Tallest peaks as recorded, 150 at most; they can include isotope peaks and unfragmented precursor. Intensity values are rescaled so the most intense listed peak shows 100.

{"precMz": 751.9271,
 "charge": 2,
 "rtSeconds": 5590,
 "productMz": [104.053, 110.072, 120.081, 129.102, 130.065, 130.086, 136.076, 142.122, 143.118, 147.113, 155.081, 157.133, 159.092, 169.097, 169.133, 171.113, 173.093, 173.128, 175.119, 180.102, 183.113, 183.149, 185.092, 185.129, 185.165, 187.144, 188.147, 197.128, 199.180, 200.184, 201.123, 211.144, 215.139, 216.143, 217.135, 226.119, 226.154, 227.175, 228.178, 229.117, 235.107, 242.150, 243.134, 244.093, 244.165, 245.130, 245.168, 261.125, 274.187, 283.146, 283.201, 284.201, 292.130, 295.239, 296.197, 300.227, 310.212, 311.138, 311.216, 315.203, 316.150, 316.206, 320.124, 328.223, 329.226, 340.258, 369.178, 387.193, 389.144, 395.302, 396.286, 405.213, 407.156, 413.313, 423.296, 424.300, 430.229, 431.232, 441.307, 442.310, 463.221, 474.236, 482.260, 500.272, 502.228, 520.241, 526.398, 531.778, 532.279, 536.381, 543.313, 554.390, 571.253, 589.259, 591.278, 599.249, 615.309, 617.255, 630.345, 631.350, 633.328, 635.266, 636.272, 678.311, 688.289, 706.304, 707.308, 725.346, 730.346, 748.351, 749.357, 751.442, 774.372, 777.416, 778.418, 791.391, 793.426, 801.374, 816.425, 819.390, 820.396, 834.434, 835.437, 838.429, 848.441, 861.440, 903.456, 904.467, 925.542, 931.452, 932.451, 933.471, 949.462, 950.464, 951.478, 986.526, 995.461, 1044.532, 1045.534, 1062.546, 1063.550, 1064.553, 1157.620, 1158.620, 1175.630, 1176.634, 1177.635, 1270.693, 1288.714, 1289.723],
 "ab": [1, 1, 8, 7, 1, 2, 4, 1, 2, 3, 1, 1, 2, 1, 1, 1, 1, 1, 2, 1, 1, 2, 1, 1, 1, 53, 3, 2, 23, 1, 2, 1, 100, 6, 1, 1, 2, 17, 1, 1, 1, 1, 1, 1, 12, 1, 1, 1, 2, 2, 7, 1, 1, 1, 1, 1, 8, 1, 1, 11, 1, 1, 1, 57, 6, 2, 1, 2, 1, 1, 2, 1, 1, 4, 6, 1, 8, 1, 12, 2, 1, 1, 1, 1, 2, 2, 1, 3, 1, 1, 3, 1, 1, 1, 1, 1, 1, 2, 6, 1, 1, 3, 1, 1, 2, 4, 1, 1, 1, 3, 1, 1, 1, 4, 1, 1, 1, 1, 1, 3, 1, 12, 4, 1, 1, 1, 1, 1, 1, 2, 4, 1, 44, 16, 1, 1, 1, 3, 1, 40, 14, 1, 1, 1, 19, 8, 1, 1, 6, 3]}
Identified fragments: 120.081 F immonium | 129.102 y1-H2O | 130.086 y1-NH3 | 147.113 y1 | 169.097 int AP | 173.128 int SL-CO | 183.113 int SL-H2O | 187.144 a2 | 188.147 a2 13C | 197.128 b2-H2O | 199.180 int LI-CO | 200.184 int LI-CO 13C | 201.123 int SL | 215.139 b2 | 216.143 b2 13C | 226.154 y2-H2O | 227.175 int LI | 228.178 int LI 13C | 229.117 int LD | 235.107 int FS | 244.165 y2 | 245.168 y2 13C | 292.130 int GFS | 300.227 a3 | 310.212 b3-H2O | 311.216 b3-H2O 13C | 315.203 y3 | 316.150 int SLD | 316.206 y3 13C | 320.124 int DGF | 328.223 b3 | 329.226 b3 13C | 340.258 int LII | 405.213 int GFSL | 407.156 int DGFS | 413.313 a4 | 423.296 b4-H2O | 424.300 b4-H2O 13C | 430.229 y4 | 431.232 y4 13C | 441.307 b4 | 442.310 b4 13C | 463.221 int FSLD | 526.398 a5 | 531.778 y10++ | 532.279 y10++ 13C | 536.381 b5-H2O | 543.313 y5 | 554.390 b5 | 630.345 y6 | 631.350 y6 13C | 777.416 y7 | 778.418 y7 13C | 816.425 y8-H2O | 834.434 y8 | 835.437 y8 13C | 931.452 y9-H2O | 949.462 y9 | 950.464 y9 13C | 1044.532 y10-H2O | 1045.534 y10-H2O 13C | 1062.546 y10 | 1063.550 y10 13C | 1064.553 y10 13C2 | 1157.620 y11-H2O | 1158.620 y11-H2O 13C | 1175.630 y11 | 1176.634 y11 13C | 1177.635 y11 13C2 | 1270.693 y12-H2O | 1288.714 y12 | 1289.723 y12 13C
Assignment: TLIILDGFSLDAPK
Est. probability: 0.99
PTMs: none; Precursor mass error: +0.3 ppm; Explained intensity: 85%; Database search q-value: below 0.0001; Protein: Large ribosomal subunit protein uL4 (rplD, Q1D774); Position in protein: 122-135; Taxon: Myxococcus xanthus; Precursor neutral mass: 1501.840 Da; Order not shown by the fragments: T1-L2

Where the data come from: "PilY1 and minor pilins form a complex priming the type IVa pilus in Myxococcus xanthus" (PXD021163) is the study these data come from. Taxon: Myxococcus xanthus DK 1622. The sample was digested using trypsin. The instrument in this experiment was Q Exactive.